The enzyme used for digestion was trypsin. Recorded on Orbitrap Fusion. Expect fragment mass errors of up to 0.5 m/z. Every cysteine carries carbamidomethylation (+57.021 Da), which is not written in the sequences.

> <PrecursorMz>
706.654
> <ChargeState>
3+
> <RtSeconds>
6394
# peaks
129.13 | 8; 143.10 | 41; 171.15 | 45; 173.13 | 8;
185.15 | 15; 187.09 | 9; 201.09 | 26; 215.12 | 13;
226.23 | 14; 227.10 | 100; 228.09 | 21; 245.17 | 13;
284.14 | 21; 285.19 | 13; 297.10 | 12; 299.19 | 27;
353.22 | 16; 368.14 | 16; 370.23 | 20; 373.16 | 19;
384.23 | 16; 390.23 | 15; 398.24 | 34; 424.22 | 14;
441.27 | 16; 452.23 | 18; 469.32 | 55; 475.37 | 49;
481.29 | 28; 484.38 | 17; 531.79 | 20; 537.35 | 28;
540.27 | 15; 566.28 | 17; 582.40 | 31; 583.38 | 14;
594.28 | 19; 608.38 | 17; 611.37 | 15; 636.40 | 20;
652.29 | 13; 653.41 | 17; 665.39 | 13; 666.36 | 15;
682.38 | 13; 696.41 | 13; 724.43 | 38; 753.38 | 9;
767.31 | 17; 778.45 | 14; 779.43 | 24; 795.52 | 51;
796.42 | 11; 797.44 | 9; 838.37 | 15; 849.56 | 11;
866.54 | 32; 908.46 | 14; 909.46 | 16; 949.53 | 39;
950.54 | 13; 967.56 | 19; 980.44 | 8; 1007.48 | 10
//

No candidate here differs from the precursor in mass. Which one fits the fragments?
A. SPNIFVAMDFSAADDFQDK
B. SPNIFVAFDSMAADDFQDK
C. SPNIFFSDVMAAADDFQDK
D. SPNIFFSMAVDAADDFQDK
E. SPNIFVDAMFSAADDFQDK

Choice C (SPNIFFSDVMAAADDFQDK).

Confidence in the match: 99%
Annotated peaks:
mz,ion
129.13,y1-H2O
185.15,b2
299.19,b3
373.16,y3-NH3
384.23,y6++ or a4
390.23,y3
537.35,y4
652.29,y5
767.31,y6
838.37,y7
908.46,b8
909.46,y8
967.56,y17++
980.44,y9
1007.48,b9